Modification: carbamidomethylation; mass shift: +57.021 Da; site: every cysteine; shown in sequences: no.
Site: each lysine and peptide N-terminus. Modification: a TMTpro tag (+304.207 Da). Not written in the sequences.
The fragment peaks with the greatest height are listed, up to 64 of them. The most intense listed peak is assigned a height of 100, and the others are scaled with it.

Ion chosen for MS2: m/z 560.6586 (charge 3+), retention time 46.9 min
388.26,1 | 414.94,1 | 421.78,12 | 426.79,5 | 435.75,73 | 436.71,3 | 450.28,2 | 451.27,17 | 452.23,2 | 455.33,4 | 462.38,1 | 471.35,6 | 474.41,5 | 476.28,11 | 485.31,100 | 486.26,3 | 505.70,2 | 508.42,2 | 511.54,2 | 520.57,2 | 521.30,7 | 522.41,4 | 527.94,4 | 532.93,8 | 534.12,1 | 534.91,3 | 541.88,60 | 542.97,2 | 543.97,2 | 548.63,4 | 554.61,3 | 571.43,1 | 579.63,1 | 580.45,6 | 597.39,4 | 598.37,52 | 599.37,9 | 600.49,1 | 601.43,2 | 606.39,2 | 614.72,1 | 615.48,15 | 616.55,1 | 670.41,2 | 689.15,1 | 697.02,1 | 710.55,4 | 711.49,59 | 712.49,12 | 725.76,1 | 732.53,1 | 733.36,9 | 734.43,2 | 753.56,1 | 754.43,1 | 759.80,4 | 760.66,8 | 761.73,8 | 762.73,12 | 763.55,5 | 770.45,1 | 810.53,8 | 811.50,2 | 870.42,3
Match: SEPN(+0.98)HVIFK, fairly high, 95%
Mods: deamidation on N4
Molecular formula: C65[13C]14H124N14[15N]4O21
Precursor mass error: +0.0 ppm
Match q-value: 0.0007
Protein's organism: Homo sapiens
Precursor neutral mass: 1678.954 Da
Fragment matches: 435.75 [b5(2+)], 451.27 [y1], 452.23 [y1+i], 474.41 [y5(2+)], 476.28 [b6-H2O(2+)], 485.31 [b6(2+)], 521.30 [b2], 541.88 [b7(2+)], 598.37 [y2], 599.37 [y2+i], 615.48 [b8(2+)], 711.49 [y3], 712.49 [y3+i], 733.36 [b4], 734.43 [b4+i], 810.53 [y4], 811.50 [y4+i], 870.42 [b5]

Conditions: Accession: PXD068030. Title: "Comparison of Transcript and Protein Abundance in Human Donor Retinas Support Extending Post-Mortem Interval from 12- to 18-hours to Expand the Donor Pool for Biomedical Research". Sample origin: Homo sapiens. Sample details: material: retina (macular punch inferior to fovea); mixed in multiplex: post-mortem interval 12 h and 18 h, 7 donors; fraction: high pH fraction 25% acetonitrile. Digest: trypsin. Fragmentation was carried out by CID, with Orbitrap Eclipse as the instrument. Fragment masses are of low resolution, good to about 0.5 m/z.